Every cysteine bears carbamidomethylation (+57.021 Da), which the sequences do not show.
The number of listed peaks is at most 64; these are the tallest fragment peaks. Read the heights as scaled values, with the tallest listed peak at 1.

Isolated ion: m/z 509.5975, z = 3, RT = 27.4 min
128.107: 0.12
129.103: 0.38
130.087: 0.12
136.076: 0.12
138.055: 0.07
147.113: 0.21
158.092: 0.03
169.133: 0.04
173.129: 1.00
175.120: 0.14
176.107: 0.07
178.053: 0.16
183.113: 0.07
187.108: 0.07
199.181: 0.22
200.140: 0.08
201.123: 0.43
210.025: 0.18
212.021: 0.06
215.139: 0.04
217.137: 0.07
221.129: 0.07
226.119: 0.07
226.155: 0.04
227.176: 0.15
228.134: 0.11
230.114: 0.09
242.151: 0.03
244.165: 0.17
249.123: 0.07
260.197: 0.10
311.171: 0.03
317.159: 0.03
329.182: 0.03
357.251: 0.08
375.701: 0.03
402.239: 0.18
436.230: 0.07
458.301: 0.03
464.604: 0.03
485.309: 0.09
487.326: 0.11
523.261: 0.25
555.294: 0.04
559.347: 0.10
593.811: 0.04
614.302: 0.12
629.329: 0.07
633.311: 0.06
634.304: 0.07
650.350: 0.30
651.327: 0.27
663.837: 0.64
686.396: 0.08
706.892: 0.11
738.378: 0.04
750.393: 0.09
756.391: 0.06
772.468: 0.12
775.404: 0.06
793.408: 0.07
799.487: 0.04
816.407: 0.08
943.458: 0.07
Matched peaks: {"y1": 147.113, "y2": 260.197, "y4": 485.309, "y10++": 614.302, "y11++": 663.837, "b2": 201.123, "b11++": 634.304, "y1-H2O": 129.103, "y1-NH3": 130.087, "b2-H2O": 183.113, "a2": 173.129, "internal VTQ-H2O": 311.171, "internal VTQ": 329.182}
Best hit: TVVTQMHNMPQIK 0.90
Modifications: none | Calculated mass: 1525.7745 Da | Error: -2.5 ppm | Matched intensity: 41% | Bond coverage: 5 of 12 | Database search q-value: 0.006 | Protein's organism: Dictyostelium discoideum | Observed mass: 1525.771 Da

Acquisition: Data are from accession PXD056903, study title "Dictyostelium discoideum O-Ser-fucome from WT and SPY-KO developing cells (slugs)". Organism: Dictyostelium discoideum. Digestion protease: trypsin. Setup: Q Exactive Plus, HCD.